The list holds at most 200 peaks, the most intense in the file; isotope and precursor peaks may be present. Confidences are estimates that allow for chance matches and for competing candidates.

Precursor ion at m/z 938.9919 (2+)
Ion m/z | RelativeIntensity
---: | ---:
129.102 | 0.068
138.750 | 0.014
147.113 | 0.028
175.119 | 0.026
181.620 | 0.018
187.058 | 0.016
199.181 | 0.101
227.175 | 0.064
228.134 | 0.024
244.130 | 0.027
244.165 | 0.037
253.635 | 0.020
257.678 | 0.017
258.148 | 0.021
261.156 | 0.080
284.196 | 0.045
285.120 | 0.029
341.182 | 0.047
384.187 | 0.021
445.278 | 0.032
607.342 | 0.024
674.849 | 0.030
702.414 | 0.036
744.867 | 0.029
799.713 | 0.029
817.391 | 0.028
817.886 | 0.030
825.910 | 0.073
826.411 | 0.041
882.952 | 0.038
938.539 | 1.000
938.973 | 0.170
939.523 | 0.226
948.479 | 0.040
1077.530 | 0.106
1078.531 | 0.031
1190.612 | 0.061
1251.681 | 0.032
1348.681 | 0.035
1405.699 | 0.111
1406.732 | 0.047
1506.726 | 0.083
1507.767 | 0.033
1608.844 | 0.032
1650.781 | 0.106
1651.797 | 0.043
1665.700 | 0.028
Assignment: ILGSTGGTIEDMKEAINK
ID confidence: very high, 99%
Modifications: none; Molecular formula: C79H137N21O29S; Monoisotopic mass: 1875.9612 Da; Precursor mass error: +4.3 ppm; Share of listed intensity explained: 41%; Cleavages seen: 12 of 17; Source protein: GroES-like protein (ANACAC_00867, B0MBE0); Protein positions: 321-338; Organism: Anaerostipes caccae
Fragment assignments:
147.113 → y1
261.156 → y2
445.278 → y4
702.414 → y6
948.479 → y8
1077.530 → y9
1190.612 → y10
1348.681 → y12
674.849 → y12++
1405.699 → y13
1506.726 → y14
1650.781 → y16
825.910 → y16++
227.175 → b2
284.196 → b3
129.102 → y1-H2O
244.130 → y2-NH3
744.867 → y14-H2O++
817.391 → y16-NH3++
199.181 → a2
228.134 → internal IN
817.886 → y16-NH3++ M+1
826.411 → y16++ M+1
1078.531 → y9 M+1
1651.797 → y16 M+1

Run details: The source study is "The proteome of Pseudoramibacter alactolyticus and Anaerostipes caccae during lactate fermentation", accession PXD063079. The study covers Anaerostipes caccae and Pseudoramibacter alactolyticus. Sample conditions: material: cells; time: mid-exponential phase. Digestion protease: trypsin. Tandem mass spectra were obtained on Q Exactive by means of HCD fragmentation.